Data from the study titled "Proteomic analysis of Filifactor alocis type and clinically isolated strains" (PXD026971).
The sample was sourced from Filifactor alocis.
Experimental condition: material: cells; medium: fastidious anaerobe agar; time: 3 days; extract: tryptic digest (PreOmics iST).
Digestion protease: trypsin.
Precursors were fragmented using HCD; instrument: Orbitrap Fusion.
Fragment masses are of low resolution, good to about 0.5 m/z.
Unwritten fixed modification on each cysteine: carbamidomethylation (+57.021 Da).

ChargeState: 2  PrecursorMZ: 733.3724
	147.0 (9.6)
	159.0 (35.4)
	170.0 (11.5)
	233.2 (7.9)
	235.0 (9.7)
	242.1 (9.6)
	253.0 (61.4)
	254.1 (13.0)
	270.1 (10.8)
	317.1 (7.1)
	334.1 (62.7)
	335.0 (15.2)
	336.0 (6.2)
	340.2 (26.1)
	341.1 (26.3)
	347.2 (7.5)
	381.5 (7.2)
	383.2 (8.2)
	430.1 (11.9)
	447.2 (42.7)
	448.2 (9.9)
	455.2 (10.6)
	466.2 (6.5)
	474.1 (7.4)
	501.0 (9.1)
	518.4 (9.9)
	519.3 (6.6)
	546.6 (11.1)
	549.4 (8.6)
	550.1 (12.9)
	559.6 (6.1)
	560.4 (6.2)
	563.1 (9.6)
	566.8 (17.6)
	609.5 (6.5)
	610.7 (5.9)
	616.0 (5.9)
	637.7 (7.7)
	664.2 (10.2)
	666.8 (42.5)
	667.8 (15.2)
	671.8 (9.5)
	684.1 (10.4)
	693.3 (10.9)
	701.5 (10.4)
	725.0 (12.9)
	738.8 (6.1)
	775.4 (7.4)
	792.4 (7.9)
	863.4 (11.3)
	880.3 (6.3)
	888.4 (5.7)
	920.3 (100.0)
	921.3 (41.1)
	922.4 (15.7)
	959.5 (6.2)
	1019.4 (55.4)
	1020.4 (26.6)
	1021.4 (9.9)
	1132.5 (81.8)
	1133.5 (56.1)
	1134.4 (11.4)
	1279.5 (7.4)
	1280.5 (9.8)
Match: WM(ox)LVGAQTSETVK (confidence 0.99)
Calculated monoisotopic mass: 1464.7283 Da
Mass error: +1.4 ppm
Explained intensity: 50%
Bond coverage: 10 of 12
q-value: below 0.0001
From protein: Small ribosomal subunit protein bS16 (rpsP, D6GQ40)
Taxon: Filifactor alocis
Residues the ladder does not order: S9-E10, T11-V12
Fragment assignments:
147.0	y1
317.1	b2-NH3
334.1	b2
347.2	y3
447.2	b3
448.2	b3 M+1
563.1	y5
566.8	y11++
664.2	y6
775.4	y7-NH3
792.4	y7
863.4	y8
920.3	y9
921.3	y9 M+1
1019.4	y10
1020.4	y10 M+1
1132.5	y11
1133.5	y11 M+1
1279.5	y12